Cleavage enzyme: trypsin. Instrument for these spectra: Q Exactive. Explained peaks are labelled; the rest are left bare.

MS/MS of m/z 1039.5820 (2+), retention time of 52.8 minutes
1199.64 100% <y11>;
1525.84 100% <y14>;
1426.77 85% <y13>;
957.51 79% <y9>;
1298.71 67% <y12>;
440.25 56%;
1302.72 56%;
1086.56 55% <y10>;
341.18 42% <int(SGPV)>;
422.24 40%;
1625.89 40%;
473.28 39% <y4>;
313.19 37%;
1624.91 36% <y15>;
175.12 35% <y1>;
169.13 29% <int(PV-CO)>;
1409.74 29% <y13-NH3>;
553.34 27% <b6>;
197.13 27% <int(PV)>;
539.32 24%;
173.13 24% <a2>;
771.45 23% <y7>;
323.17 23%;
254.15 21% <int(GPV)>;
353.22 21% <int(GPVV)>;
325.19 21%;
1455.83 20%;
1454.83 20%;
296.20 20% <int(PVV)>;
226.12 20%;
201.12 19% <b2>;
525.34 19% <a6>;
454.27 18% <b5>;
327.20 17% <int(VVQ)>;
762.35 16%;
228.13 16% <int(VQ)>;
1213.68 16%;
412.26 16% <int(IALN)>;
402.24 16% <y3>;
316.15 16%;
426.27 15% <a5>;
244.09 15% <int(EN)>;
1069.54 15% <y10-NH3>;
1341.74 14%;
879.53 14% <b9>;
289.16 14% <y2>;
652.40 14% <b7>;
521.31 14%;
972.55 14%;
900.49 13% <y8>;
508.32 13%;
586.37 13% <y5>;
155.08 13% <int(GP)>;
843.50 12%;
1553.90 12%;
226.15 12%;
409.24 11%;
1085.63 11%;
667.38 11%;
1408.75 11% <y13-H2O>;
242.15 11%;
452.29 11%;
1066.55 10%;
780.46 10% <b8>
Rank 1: ISGPVVVQVLEGENAIALNR
Assignment confidence: very high
Modified residues: none; Intensity explained: 67%; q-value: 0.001; Measured neutral mass: 2077.149 Da; Peptide ends: one end was not made by the enzyme; Order not shown by the fragments: I1-S2, G3-V5, N14-A15